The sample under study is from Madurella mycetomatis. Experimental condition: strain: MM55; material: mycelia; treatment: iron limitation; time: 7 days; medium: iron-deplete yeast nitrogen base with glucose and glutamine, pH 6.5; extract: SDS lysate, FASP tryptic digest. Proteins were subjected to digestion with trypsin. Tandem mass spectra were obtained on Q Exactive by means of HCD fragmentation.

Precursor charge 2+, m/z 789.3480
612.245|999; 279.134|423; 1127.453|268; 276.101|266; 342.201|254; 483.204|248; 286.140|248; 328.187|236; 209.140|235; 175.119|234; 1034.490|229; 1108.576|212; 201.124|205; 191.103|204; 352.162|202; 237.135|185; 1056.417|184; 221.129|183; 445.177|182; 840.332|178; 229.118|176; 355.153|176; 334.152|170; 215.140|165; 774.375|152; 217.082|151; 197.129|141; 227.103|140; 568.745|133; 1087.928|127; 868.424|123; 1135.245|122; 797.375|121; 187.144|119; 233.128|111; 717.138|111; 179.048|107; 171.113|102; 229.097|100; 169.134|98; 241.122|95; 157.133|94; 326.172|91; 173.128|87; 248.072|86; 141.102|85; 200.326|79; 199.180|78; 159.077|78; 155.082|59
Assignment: HVDMEPMTDAFLTA
Confidence: good, 90%
Modified residues: none; Matched intensity: 35%; Bonds covered: 8 of 13; Protein: Pentafunctional AROM polypeptide (MMYC01_210504, A0A175VQK6); Protein positions: 711-724; Organism: Madurella mycetomatis; Termini: one end was not made by the enzyme; Order taken from the database: H1-V2, P6-M7, T8-D9, F11-L12, T13-A14
Annotated peaks: y_2 (191.10) | a_2 (209.14) | b_2 (237.14) | b_3-H2O (334.15) | b_3 (352.16) | int(PMTD) (445.18) | b_4 (483.20) | b_5 (612.25) | b_7 (840.33) | b_9 (1056.42) | b_10 (1127.45)